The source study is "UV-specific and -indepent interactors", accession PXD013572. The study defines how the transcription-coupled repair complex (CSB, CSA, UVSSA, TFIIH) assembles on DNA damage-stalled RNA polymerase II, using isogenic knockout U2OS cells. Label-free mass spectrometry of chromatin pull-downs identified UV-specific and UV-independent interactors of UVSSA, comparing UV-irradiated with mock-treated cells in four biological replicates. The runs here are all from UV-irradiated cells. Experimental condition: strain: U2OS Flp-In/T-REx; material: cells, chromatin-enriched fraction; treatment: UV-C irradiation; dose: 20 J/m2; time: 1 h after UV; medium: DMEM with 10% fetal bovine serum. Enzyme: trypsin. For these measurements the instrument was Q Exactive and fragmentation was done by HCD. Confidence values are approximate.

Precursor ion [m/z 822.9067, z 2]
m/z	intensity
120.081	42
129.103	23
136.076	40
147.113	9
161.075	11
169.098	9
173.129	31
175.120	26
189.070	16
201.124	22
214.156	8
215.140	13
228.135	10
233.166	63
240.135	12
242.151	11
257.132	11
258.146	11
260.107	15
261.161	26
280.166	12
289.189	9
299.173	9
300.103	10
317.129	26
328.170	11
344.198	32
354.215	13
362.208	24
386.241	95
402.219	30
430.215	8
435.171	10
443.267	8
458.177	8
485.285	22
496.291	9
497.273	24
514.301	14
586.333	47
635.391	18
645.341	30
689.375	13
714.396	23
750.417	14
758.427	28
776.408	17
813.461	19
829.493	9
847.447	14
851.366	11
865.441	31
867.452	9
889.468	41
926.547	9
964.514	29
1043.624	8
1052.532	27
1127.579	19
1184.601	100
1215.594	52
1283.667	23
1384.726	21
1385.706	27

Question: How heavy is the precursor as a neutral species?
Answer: The m/z less the proton mass (1.00728), all multiplied by 2, is 1643.799 Da.

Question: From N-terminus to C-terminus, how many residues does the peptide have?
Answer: It contains 15 residues.

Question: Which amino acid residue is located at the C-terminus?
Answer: Lysine, symbol K.

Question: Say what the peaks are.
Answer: 147.113 y1 +K | 289.189 y3 +AA | 386.241 y4 +P | 514.301 y5 +Q | 645.341 y6 +M | 758.427 y7 +L | 889.468 y8 +M | 1052.532 y9 +Y | 1215.594 y10 +Y | 1385.706 y12 +GI | 189.070 b2 +GM | 260.107 b3 +A | 317.129 b4 +G | 430.215 b5 +I | 129.103 y1-H2O | 201.124 y2-NH3 | 497.273 y5-NH3 | 161.075 a2 | 402.219 a5 | 240.135 int. PAA | 242.151 int. AGI | 458.177 int. YYM | 136.076 immonium Y

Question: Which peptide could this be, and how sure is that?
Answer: GMAGIYYMLMQPAAK
How sure: 99%
Also possible: none in contention